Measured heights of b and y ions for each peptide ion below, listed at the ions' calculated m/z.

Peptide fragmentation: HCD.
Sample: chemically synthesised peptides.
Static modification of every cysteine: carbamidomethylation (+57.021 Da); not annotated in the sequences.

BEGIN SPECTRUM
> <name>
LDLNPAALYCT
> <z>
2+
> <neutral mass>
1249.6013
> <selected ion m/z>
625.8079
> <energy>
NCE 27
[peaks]
| 120.0655 | 0.28 | y1;
| 229.1183 | 0.32 | b2;
| 280.0962 | 1.00 | y2;
| 342.2024 | 0.24 | b3;
| 443.1595 | 0.23 | y3;
| 456.2453 | 0.27 | b4;
| 556.2436 | 0.16 | y4;
| 695.3723 | 0.42 | b7;
| 795.3705 | 0.39 | y7;
| 808.4564 | 0.41 | b8;
| 971.5197 | 0.21 | b9;
| 1131.5503 | 0.11 | b10
END SPECTRUM

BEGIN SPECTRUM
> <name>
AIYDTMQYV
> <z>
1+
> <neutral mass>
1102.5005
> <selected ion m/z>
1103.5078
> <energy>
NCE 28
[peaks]
| 185.1284 | 0.31 | b2;
| 348.1918 | 0.25 | b3;
| 409.2082 | 0.17 | y3;
| 463.2187 | 0.51 | b4;
| 540.2487 | 0.25 | y4;
| 564.2664 | 1.00 | b5;
| 695.3069 | 0.71 | b6;
| 823.3655 | 0.70 | b7;
| 986.4288 | 0.49 | b8
END SPECTRUM

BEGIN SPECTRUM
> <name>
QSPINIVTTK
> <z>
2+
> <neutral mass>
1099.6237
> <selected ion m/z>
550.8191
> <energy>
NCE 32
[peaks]
| 147.1128 | 0.22 | y1;
| 216.0979 | 0.27 | b2;
| 248.1605 | 0.21 | y2;
| 349.2082 | 0.43 | y3;
| 394.7475 | 0.02 | y7++;
| 443.2738 | 0.75 | y8++;
| 448.2766 | 0.40 | y4;
| 486.7899 | 0.04 | y9++;
| 561.3607 | 0.20 | y5;
| 653.3617 | 0.02 | b6;
| 675.4036 | 0.78 | y6;
| 788.4876 | 0.26 | y7;
| 885.5404 | 1.00 | y8;
| 954.5255 | 0.02 | b9;
| 972.5724 | 0.08 | y9
END SPECTRUM

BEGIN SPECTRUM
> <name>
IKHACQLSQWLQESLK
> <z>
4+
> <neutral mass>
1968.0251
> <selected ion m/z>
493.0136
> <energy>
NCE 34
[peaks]
| 147.1128 | 0.64 | y1;
| 242.1863 | 0.30 | b2;
| 260.1969 | 0.12 | y2;
| 347.2289 | 0.31 | y3;
| 379.2452 | 0.07 | b3;
| 426.2314 | 0.19 | b7++;
| 469.7475 | 0.19 | b8++;
| 476.2715 | 0.37 | y4;
| 533.7767 | 0.44 | b9++;
| 604.3301 | 1.00 | y5;
| 610.3130 | 0.04 | b5;
| 616.3377 | 0.07 | y10++;
| 626.8164 | 0.12 | b10++;
| 717.4141 | 0.42 | y6;
| 851.4556 | 0.14 | b7;
| 903.4935 | 0.10 | y7;
| 938.4877 | 0.07 | b8;
| 1066.5463 | 0.23 | b9
END SPECTRUM

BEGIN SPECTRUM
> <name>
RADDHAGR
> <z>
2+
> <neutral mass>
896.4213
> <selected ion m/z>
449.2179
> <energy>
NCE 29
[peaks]
| 175.1190 | 0.28 | y1;
| 232.1404 | 0.03 | y2;
| 298.1328 | 0.17 | b5++;
| 303.1775 | 0.03 | y3;
| 333.6513 | 0.04 | b6++;
| 343.1725 | 0.25 | b3;
| 362.1621 | 0.03 | b7++;
| 371.1674 | 0.03 | y7++;
| 440.2365 | 1.00 | y4;
| 458.1994 | 0.75 | b4;
| 555.2634 | 0.25 | y5;
| 595.2583 | 0.07 | b5;
| 666.2954 | 0.02 | b6;
| 670.2903 | 0.03 | y6;
| 723.3169 | 0.16 | b7;
| 741.3275 | 0.16 | y7
END SPECTRUM